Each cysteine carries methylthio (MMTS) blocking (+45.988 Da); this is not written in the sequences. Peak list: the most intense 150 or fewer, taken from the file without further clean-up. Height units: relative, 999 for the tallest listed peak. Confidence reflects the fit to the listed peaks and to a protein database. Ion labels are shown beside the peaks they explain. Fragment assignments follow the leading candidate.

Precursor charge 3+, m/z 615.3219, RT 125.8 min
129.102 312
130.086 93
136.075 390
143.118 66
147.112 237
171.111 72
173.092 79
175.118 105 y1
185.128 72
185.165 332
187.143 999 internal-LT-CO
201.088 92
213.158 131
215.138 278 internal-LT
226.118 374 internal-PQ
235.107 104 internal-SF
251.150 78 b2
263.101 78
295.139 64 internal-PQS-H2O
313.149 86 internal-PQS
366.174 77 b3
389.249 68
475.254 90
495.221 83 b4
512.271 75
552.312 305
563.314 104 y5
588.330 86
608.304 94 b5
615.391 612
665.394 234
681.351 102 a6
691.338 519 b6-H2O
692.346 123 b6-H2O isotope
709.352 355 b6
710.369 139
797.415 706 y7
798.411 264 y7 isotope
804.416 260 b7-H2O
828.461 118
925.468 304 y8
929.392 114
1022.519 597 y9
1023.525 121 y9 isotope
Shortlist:
* HLDELTIPQSFSTSLR (prob. 0.99)
Modified residues: none
Molecular formula: C81H130N22O27
Precursor error: -2.0 ppm
Bond coverage: 10 of 15
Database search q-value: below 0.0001
Stretches of unproven order: H1-L2, S10-F11, S12-L15

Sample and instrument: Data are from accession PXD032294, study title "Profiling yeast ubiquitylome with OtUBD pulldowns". The sample analysed here came from Saccharomyces cerevisiae. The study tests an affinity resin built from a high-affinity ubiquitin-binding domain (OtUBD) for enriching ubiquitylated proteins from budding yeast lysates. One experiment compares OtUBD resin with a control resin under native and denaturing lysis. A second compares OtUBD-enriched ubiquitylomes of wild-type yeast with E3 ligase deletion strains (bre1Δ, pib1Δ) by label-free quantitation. Sample details: material: whole cell lysate, affinity pulldown eluate; medium: YPD; time: mid-exponential phase. The digestion used trypsin. MS instrument: Q Exactive.